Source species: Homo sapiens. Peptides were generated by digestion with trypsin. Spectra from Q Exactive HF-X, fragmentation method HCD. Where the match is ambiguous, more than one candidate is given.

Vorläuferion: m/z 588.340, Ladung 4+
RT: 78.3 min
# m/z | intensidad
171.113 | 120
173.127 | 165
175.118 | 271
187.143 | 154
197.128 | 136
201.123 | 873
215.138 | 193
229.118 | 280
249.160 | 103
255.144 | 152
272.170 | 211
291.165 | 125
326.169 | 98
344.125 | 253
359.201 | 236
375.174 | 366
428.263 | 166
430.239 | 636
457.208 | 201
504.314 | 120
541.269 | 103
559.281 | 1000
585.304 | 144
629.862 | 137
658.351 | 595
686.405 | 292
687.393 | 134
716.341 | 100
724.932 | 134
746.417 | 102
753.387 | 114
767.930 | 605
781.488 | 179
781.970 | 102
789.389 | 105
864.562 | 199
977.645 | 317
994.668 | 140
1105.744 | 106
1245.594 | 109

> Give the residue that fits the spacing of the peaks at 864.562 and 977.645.
A gap of 113.083 fits leucine or isoleucine (L/I), residue mass 113.084.

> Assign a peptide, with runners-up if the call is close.
ITALRVPILKPMDLMVEASPR (99%)

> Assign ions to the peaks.
y1 at 175.118; y2 at 272.170; y3 at 359.201; y4 at 430.239; y5 at 559.281; y6 at 658.351; y7 at 789.389; y11 at 1245.594; y20³⁺ at 746.417; b2 at 215.138; b8 at 864.562; b9 at 977.645; b10 at 1105.744; b13²⁺ at 724.932; y2-NH3 at 255.144; y5-H2O at 541.269; b2-H2O at 197.128; a2 at 187.143; internal DL-CO at 201.123; internal DL at 229.118; internal PMD at 344.125; internal PMDL at 457.208

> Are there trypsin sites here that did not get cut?
Count: 1. Location: after R5.